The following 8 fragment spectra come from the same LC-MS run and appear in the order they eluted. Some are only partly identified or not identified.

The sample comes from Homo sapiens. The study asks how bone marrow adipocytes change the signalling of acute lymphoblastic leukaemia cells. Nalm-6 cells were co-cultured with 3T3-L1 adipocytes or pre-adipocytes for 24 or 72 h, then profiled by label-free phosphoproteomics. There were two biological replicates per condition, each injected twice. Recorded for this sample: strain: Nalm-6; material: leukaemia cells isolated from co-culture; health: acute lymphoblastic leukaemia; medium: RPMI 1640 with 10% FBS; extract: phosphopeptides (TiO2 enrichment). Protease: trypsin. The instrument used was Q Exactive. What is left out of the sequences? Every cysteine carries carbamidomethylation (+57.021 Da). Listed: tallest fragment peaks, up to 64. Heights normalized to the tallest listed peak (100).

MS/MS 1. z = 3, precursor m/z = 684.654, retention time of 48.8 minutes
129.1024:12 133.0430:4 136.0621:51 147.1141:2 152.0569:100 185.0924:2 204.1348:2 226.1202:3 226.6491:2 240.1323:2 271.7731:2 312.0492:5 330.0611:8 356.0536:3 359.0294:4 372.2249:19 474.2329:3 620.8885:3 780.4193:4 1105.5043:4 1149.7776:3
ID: KVSSSSPQSGCPS[+79.9663]PTIPAGK
Match confidence: 0.50
Other contenders: KVSSSSPQSGCPSPT[+79.9663]IPAGK (0.10)
Localization is not certain.
Fragment annotation, assuming the first: y1-H2O (129.1024); imm C(cam) (133.0430); y1 (147.1141); y2 (204.1348); y4 (372.2249); y9++ (474.2329); b11 (1105.5043)

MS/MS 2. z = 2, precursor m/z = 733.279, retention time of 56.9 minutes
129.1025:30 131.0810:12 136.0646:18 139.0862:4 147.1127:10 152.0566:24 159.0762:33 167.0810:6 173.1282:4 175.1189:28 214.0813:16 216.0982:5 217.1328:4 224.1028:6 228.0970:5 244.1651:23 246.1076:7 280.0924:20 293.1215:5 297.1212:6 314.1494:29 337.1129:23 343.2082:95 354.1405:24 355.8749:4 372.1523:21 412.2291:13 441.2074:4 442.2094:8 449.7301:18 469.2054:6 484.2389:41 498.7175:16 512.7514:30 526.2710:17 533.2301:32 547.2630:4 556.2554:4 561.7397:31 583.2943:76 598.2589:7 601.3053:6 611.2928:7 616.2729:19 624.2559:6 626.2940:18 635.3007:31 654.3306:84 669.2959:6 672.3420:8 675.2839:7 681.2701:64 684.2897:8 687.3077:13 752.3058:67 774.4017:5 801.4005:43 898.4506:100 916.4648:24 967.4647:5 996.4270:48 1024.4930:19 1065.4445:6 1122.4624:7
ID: TGSGS[+79.9663]PFAGNS[+79.9663]PAR
Match confidence: 0.99
Modifications: phosphorylation on S5 and phosphorylation on S11 | Elemental formula: C54H86N18O26P2 | Theoretical neutral mass: 1464.5436 Da | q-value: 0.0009 | Protein match: Zinc finger CCCH domain-containing protein 4 (ZC3H4, Q9UPT8)
Fragment annotation: a2 (131.0810); b2 (159.0762); y1 (175.1189); b3-H2O (228.0970); b3 (246.1076); y3 (343.2082); b5-H3PO4 (372.1523); y4-H3PO4 (412.2291); y9-H3PO4++ (449.7301); b6-H3PO4 (469.2054); y9++ (498.7175); y5-H3PO4 (526.2710); y10-H3PO4++ (533.2301); y11-H3PO4++ (561.7397); y6-H3PO4 (583.2943); b7-H3PO4 (616.2729); y7-H3PO4 (654.3306); y6 (681.2701); precursor-H3PO4++ (684.2897); b8-H3PO4 (687.3077); y7 (752.3058); y8-H3PO4 (801.4005); y9-H3PO4 (898.4506); y9 (996.4270); y10-H3PO4 (1065.4445); y11-H3PO4 (1122.4624)

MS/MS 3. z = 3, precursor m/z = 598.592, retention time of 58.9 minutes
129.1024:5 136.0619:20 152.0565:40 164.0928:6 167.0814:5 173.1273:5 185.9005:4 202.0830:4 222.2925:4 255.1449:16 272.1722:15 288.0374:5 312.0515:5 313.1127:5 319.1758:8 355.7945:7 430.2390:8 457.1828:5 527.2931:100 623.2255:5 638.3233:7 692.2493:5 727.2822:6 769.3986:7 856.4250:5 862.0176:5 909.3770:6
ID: NSPNNMS[+79.9663]LSNQPGTPR
Match confidence: 0.55
Other contenders: NS[+79.9663]PNNMSLSNQPGTPR (0.30); NSPNNMSLS[+79.9663]NQPGTPR (0.05)
Localization is not certain.
Protein match: Single-stranded DNA-binding protein 2 (SSBP2, P81877)
Fragment annotation, assuming the first: b2 (202.0830); y2-NH3 (255.1449); y2 (272.1722); y6-H2O++ (319.1758); y4 (430.2390); int. PNNM (457.1828); y5 (527.2931); y6-NH3 (638.3233); b7-H3PO4 (727.2822); y7 (769.3986); y8 (856.4250)

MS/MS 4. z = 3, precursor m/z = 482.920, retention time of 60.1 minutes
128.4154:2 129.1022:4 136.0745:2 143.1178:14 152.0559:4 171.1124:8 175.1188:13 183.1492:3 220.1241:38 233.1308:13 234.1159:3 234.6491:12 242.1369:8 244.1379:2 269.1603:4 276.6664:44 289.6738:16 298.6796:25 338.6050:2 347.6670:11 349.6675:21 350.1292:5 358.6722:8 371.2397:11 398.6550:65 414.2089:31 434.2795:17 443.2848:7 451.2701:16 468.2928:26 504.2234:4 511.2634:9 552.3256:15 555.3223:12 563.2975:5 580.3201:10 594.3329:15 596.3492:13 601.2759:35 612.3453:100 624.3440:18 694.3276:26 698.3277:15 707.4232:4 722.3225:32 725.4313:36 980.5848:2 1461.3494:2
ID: RSTS[+79.9663]PIIGSPPVR
Match confidence: 0.75
Other contenders: RST[+79.9663]SPIIGSPPVR (0.20)
Localization is not certain.
Protein match: Protein PAT1 homolog 1 (PATL1, Q86TB9)
Fragment annotation, assuming the first: int. IG-CO (143.1178); int. IG (171.1124); y1 (175.1188); y4++ (234.6491); b2 (244.1379); y5-H2O++ (269.1603); y3 (371.2397); b4-H3PO4 (414.2089); y4-NH3 (451.2701); y4 (468.2928); b5-H3PO4 (511.2634); y5 (555.3223); y6-H2O (594.3329); y6 (612.3453); b6-H3PO4 (624.3440); a6 (694.3276); y7-H2O (707.4232); b6 (722.3225); y7 (725.4313)

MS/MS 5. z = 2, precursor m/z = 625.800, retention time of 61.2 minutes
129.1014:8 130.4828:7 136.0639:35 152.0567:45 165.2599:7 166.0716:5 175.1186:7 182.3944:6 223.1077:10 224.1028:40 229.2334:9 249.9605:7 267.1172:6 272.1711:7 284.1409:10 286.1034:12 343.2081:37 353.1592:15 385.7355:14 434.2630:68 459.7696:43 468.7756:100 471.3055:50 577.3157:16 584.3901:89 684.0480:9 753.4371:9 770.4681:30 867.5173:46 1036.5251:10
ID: TDS[+79.9663]PWIKPAR
Match confidence: 0.90
Other contenders: T[+79.9663]DSPWIKPAR (0.05)
Localization is not certain.
Modifications: phosphorylation on S3 | Elemental formula: C53H84N15O18P | Theoretical neutral mass: 1249.5856 Da | Protein match: Histone-lysine N-methyltransferase EHMT1 (EHMT1, Q9H9B1)
Fragment annotation, assuming the first: y1 (175.1186); int. PW (284.1409); b3-H3PO4 (286.1034); y3 (343.2081); y6++ (385.7355); y7++ (434.2630); y8-H3PO4++ (468.7756); y4 (471.3055); y5 (584.3901); y6-NH3 (753.4371); y6 (770.4681); y7 (867.5173)

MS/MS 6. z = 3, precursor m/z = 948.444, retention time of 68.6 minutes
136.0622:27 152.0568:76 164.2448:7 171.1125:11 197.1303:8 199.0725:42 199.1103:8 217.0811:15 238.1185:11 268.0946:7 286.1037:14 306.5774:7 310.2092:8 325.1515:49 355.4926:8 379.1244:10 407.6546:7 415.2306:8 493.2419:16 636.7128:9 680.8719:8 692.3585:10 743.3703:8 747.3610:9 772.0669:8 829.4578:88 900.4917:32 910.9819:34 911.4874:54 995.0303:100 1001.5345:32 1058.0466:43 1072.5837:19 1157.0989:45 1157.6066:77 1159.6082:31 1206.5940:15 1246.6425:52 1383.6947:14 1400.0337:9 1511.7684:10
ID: ESSEPTGS[+79.9663]PAPVIQHSSATAPSNGLSVR
Match confidence: 0.85
Modifications: phosphorylation on S8 | Elemental formula: C115H188N35O47P | Theoretical neutral mass: 2842.3134 Da | Protein match: Cyclic AMP-dependent transcription factor ATF-7 (ATF7, P17544)
Fragment annotation: int. GL (171.1125); int. PV (197.1303); b2-H2O (199.0725); b2 (217.0811); b3-H2O (286.1037); y8++ (415.2306); y14++ (692.3585); y8 (829.4578); y9 (900.4917); y18++ (910.9819); y18++ iso1 (911.4874); y20++ (995.0303); y10 (1001.5345); y22-H3PO4++ (1058.0466); y11 (1072.5837); y24-H3PO4++ (1157.0989); y24-H3PO4++ iso1 (1157.6066); y12 (1159.6082); y13 (1246.6425); y14 (1383.6947); y15 (1511.7684)

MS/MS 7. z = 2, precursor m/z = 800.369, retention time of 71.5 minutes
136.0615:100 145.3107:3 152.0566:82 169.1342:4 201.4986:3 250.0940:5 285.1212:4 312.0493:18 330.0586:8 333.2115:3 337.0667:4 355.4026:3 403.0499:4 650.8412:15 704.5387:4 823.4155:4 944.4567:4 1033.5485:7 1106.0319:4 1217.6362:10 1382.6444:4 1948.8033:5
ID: SNT[+79.9663]PSPLNLSSTSSK
Match confidence: 0.85
Modifications: phosphorylation on T3 | Elemental formula: C62H107N18O29P | Theoretical neutral mass: 1598.7189 Da | Protein match: Zinc finger E-box-binding homeobox 2 (ZEB2, O60315)
Fragment annotation: b3-H3PO4 (285.1212); y13-H3PO4++ (650.8412); y8 (823.4155); y10 (1033.5485); y12 (1217.6362)

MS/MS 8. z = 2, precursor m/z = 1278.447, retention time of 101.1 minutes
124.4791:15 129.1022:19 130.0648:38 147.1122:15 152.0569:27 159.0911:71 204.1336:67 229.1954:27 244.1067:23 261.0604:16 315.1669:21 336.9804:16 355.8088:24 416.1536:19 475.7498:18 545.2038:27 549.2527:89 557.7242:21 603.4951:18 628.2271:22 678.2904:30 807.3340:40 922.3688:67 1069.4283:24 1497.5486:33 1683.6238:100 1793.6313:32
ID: TEDGGWEWS[+79.9663]DDEFDEESEEGK
Match confidence: 0.90
Modifications: phosphorylation on S9 | Elemental formula: C104H139N24O50P | Theoretical neutral mass: 2554.8809 Da | Protein match: Serine/threonine-protein kinase OSR1 (OXSR1, O95747)
Fragment annotation: y1-H2O (129.1022); y1 (147.1122); imm W (159.0911); y2 (204.1336); int. GW (244.1067); y3-H2O (315.1669); int. DGGW (416.1536); y5 (549.2527); y6 (678.2904); y7 (807.3340); y8 (922.3688); y9 (1069.4283); y13-H3PO4 (1497.5486); y14-H3PO4 (1683.6238)